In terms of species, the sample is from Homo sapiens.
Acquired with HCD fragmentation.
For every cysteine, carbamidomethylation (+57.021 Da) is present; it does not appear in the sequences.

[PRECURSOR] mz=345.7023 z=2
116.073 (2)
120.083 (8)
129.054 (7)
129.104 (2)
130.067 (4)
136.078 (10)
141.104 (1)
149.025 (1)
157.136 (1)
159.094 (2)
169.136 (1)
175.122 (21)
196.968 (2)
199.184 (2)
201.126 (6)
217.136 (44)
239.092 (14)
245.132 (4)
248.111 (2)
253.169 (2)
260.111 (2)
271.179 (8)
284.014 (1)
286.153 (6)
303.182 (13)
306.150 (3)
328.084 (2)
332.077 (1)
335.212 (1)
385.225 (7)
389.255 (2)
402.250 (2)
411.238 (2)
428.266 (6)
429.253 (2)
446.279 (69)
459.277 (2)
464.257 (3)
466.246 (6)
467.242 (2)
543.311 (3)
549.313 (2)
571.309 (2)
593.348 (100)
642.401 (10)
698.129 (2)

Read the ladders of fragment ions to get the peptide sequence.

Precursor neutral mass is 689.390 Da (m/z 345.7023, charge state 2+).

Reading from the C-terminal end, the y series starts at water plus a proton (19.018):
y1 175.122: +156.104 = R
y3 389.255: +214.133 = maybe L/I + T; order not shown
y4 446.279: +57.024 = G
y5 593.348: +147.069 = F
From the last y ion up to MH+: 97.05 = P

Sequence with mass gaps: PFG[gap 214.133]R.

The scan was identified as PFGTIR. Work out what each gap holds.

Gap 214.133 -> TI (214.132)
The whole peptide comes to 689.386 Da, against 689.390 measured.

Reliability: 95%
Identified fragments: 593.348 y5 | 446.279 y4 | 217.136 a2 | 175.122 y1 | 120.083 imm F | 271.179 y2-NH3 | 428.266 y4-H2O | 245.132 b2 | 306.150 int. FGT | 389.255 y3 | 429.253 y4-NH3